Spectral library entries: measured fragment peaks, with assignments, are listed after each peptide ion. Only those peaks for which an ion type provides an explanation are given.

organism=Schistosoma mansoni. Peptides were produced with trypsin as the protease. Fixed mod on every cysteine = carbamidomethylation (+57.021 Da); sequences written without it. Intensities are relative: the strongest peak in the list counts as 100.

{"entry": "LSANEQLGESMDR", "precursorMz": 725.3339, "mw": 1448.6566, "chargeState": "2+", "mz_values": [101.071, 102.055, 173.128, 175.119, 183.112, 201.123, 254.148, 297.119, 299.173, 315.128, 354.141, 372.151, 508.218, 637.266, 643.309, 694.279, 807.361, 918.404, 935.422, 1046.454, 1064.464, 1178.513, 1249.524], "intensity_values": [26, 19, 26, 100, 27, 34, 13, 15, 5, 9, 8, 5, 15, 3, 5, 46, 37, 9, 25, 6, 8, 6, 5], "ion": ["imm. Q", "imm. E", "a2", "y1", "b2-H2O", "b2", "b3-H2O", "internal ANE-H2O", "internal QLG", "internal ANE", "internal NEQ-H2O", "internal NEQ", "y4", "y5", "b6", "y6", "y7", "y8-NH3", "y8", "y9-H2O", "y9", "y10", "y11"]}
ID confidence: 99%

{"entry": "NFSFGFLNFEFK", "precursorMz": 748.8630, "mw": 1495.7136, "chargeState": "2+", "mz_values": [120.081, 129.102, 130.086, 147.112, 177.103, 200.139, 205.097, 207.112, 217.097, 228.133, 233.164, 234.123, 235.107, 245.091, 249.123, 261.159, 262.118, 274.118, 276.171, 277.118, 292.129, 294.180, 331.140, 349.151, 352.164, 375.201, 391.162, 405.212, 423.220, 432.224, 504.242, 552.278, 570.295, 667.306, 684.334, 797.415, 1001.506, 1148.569, 1235.608], "intensity_values": [100, 15, 6, 11, 2, 4, 5, 13, 18, 8, 4, 59, 5, 20, 3, 4, 33, 3, 2, 4, 4, 21, 17, 4, 4, 4, 7, 8, 2, 1, 1, 1, 9, 2, 7, 11, 15, 4, 3], "ion": ["imm. F", "y1-H2O", "y1-NH3", "y1", "internal FG-CO", "internal LN-CO", "internal FG", "internal FS-CO", "internal FS-H2O", "internal LN", "internal FL-CO", "a2", "internal FS", "b2-NH3", "internal FE-CO", "internal FL", "b2", "internal SFG-H2O", "y2-H2O", "internal FE", "internal SFG", "y2", "b3-H2O", "b3", "internal FGF", "internal FLN", "internal NFE", "y3-H2O", "y3", "internal GFLN", "internal LNFE", "y4-H2O", "y4", "y5-NH3", "y5", "y6", "y8", "y9", "y10"]}
ID confidence: 99%

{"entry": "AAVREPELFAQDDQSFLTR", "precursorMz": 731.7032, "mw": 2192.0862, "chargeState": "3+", "mz_values": [175.119, 242.149, 276.167, 389.248, 527.290, 536.316, 623.353, 725.397, 751.409, 753.391, 866.464, 963.462, 981.465, 1013.544, 1056.575, 1084.560, 1091.496, 1092.486, 1109.520, 1180.557], "intensity_values": [57, 9, 12, 9, 15, 8, 22, 25, 37, 91, 100, 9, 55, 27, 10, 8, 11, 20, 30, 19], "ion": ["y1", "b3", "y2", "y3", "b5", "y4", "y5", "a7", "y6", "b7", "b8", "y8-H2O", "y8", "b9", "a10", "b10", "y9-H2O", "y9-NH3", "y9", "y10"]}
ID confidence: 99%

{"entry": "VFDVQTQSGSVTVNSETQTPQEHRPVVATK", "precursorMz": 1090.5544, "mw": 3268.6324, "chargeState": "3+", "mz_values": [247.143, 319.198, 329.182, 340.160, 343.161, 358.171, 362.170, 433.242, 445.204, 461.241, 490.232, 614.387, 770.486, 907.541, 961.475, 962.465, 1183.118, 1183.613, 1226.626, 1261.700, 1282.134, 1362.726, 1396.694, 1591.849, 1903.925, 1921.949, 2122.063, 2434.212, 2681.339], "intensity_values": [14, 4, 4, 8, 8, 5, 94, 11, 9, 12, 5, 17, 11, 25, 6, 6, 6, 16, 7, 100, 5, 16, 10, 21, 8, 39, 39, 14, 28], "ion": ["b2", "y3", "internal VQT", "internal QTQ-H2O", "internal DVQ", "internal QTQ", "b3", "a4", "internal QTQS", "b4", "internal FDVQ", "y6", "y7", "y8", "y17++", "b9", "y22++", "y22++ iso1", "y23++", "y11", "y24-NH3++", "y12", "y26-NH3++", "y14", "y17-H2O", "y17", "y19", "y23-H2O", "y25"]}
ID confidence: 99%